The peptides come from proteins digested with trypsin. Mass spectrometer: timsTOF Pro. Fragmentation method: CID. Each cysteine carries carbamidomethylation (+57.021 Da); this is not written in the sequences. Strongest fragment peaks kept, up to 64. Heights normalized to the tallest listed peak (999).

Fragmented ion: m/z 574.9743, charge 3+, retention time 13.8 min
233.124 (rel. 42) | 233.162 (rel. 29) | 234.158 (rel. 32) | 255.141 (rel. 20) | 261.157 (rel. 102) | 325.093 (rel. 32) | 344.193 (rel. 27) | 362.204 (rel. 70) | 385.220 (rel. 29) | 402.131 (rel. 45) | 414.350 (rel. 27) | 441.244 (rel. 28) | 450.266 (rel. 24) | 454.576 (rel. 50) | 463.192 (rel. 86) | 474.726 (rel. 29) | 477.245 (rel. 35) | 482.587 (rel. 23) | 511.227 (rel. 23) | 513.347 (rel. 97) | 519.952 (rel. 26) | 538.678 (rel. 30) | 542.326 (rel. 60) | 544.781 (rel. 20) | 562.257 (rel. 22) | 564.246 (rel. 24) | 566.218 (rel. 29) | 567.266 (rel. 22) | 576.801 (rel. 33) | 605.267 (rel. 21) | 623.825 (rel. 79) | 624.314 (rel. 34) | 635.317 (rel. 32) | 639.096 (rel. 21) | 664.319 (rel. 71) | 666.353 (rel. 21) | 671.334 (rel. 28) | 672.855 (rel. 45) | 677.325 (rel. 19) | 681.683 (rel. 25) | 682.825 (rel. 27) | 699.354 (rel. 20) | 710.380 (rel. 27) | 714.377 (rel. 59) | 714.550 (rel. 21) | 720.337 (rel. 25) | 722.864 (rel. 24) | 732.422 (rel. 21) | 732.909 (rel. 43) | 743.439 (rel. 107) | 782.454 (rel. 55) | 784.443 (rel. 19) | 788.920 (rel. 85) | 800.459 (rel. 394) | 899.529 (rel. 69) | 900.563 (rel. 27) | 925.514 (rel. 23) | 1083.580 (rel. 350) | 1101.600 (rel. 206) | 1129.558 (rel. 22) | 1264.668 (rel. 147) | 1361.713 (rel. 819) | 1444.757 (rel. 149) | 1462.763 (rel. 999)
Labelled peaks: 513.347 = y4, 743.439 = y6 +TE, 800.459 = y7 +G, 899.529 = y8 +V, 450.266 = y8++, 1101.600 = y9 +W[Oxidation], 1264.668 = y10 +Y, 1361.713 = y11 +P, 454.576 = y11+++, 1462.763 = y12 +T, 261.157 = b2 +FI, 362.204 = b3 +T, 255.141 = y2-NH3, 782.454 = y7-H2O, 1083.580 = y9-H2O, 623.825 = y10-H2O++, 624.314 = y10-NH3++, 672.855 = y11-NH3++, 1444.757 = y12-H2O, 344.193 = b3-H2O, 441.244 = b4-H2O, 233.162 = a2, 463.192 = int. PYW[Oxidation], 564.246 = int. TPYW[Oxidation], 720.337 = int. PYW[Oxidation]VGT
Assignment: FITPYW[Oxidation]VGTEKLPR
Probability: 0.90
Also possible: n/a
PTMs: oxidation on W6; Formula: C83H123N19O21; Monoisotopic mass: 1721.9141 Da; Matched intensity: 77%; Bond coverage: 8 of 13; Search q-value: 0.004; Precursor neutral mass: 1721.901 Da; Stretches of unproven order: F1-I2, T9-E10, K11-R14